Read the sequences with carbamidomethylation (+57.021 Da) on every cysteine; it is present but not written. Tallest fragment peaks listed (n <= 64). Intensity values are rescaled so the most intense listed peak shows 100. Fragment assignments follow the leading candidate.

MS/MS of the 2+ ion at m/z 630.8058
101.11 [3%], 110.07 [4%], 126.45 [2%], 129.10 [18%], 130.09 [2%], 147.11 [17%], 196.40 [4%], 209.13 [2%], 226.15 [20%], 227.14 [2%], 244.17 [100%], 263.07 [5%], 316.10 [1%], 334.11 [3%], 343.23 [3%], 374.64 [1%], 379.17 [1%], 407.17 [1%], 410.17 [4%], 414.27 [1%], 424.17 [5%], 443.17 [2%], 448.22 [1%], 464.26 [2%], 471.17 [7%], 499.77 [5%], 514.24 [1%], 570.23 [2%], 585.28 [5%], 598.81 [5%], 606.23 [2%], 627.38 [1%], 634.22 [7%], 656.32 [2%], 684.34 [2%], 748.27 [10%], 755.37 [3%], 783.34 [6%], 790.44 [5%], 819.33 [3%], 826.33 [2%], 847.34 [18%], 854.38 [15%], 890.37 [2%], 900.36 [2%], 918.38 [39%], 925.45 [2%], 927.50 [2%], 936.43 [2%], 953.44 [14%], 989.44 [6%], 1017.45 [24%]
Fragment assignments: 147.11: y1, 244.17: y2, 343.23: y3, 414.27: y4, 627.38: y6, 790.44: y7, 927.50: y8, 464.26: y8^2, 499.77: y9^2, 263.07: b2, 334.11: b3, 471.17: b4, 634.22: b5, 748.27: b6, 374.64: b6^2, 847.34: b7, 424.17: b7^2, 918.38: b8, 1017.45: b9, 129.10: y1-18, 130.09: y1-17, 226.15: y2-18, 227.14: y2-17, 316.10: b3-18, 407.17: b4-64, 570.23: b5-64, 783.34: b7-64, 854.38: b8-64, 900.36: b8-18, 953.44: b9-64, 443.17: a4, 606.23: a5, 598.81: p-64^2, 448.22: internal YNVA, 514.24: internal HYNV, 101.11: imm K, 110.07: imm H
Call: M[Oxidation]DAHYNVAVPK, probability 0.99
Theoretical neutral mass: 1259.5969 Da | Explained intensity: 90% | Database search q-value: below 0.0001 | From protein: Uncharacterized protein (SMACR_05340, A0A8S8ZSR6) | Order taken from the database: M1-D2

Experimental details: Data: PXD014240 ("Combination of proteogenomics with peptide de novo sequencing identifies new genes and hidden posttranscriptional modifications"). The sample derives from Sordaria macrospora. Conditions of this sample: strain: R19027 (wild type); genotype: wild type; genome: PRJNA391581; material: mycelium; time: 7 days; medium: BMM liquid medium; method: trypsin digestion, pH 8. Digest: trypsin.